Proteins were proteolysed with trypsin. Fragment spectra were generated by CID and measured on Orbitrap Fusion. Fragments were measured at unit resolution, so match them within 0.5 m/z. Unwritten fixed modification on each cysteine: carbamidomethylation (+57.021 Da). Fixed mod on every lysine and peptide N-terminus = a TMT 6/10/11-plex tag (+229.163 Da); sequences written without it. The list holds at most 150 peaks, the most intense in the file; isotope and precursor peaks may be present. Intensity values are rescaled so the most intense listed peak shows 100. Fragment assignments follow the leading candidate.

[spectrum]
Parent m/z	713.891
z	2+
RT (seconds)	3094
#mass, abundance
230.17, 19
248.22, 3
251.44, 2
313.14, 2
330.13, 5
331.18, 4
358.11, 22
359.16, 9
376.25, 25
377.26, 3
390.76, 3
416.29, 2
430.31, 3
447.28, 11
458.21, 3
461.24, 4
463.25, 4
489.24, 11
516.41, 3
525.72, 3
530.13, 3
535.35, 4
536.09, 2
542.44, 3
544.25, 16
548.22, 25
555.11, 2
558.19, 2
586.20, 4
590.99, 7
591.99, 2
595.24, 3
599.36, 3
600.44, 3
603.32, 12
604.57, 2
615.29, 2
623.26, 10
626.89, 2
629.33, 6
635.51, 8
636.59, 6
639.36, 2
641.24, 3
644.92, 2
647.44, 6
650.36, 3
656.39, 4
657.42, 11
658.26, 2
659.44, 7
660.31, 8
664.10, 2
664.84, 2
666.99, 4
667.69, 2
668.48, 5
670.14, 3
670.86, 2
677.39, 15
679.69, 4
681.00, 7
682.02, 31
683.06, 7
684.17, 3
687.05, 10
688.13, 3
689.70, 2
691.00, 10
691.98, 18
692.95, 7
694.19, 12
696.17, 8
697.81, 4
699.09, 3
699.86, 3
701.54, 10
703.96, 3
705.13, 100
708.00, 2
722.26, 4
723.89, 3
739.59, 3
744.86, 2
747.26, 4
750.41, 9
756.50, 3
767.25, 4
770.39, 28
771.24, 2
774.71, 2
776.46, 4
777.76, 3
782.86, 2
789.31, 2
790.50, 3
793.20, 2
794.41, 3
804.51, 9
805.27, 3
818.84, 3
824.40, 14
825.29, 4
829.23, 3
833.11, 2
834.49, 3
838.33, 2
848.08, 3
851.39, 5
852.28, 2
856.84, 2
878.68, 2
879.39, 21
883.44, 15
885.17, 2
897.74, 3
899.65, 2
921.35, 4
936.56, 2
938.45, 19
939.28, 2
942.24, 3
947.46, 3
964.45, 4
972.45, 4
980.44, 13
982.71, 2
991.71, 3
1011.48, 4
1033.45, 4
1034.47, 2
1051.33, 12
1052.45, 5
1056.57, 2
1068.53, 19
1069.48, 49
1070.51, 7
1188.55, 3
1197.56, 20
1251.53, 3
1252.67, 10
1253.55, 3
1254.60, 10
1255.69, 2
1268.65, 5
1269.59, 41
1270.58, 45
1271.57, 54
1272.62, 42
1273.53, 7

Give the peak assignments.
[(376.25, "y1 +K"), (463.25, "y2 +S"), (623.26, "y3 +C"), (770.39, "y4 +F"), (883.44, "y5 +I"), (1011.48, "y6 +Q"), (1068.53, "y7 +G"), (359.16, "b1 +E"), (416.29, "b2 +G"), (544.25, "b3 +Q"), (657.42, "b4 +I"), (804.51, "b5 +F"), (964.45, "b6 +C"), (1051.33, "b7 +S"), (639.36, "b4-H2O"), (947.46, "b6-NH3"), (1033.45, "b7-H2O"), (705.13, "precursor-H2O 2+"), (377.26, "y1 isotope"), (658.26, "b4 isotope"), (771.24, "y4 isotope"), (1052.45, "b7 isotope")]

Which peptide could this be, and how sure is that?
EGQIFCSK (confident)

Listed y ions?
y1, y2, y3, y4, y5, y6 and y7.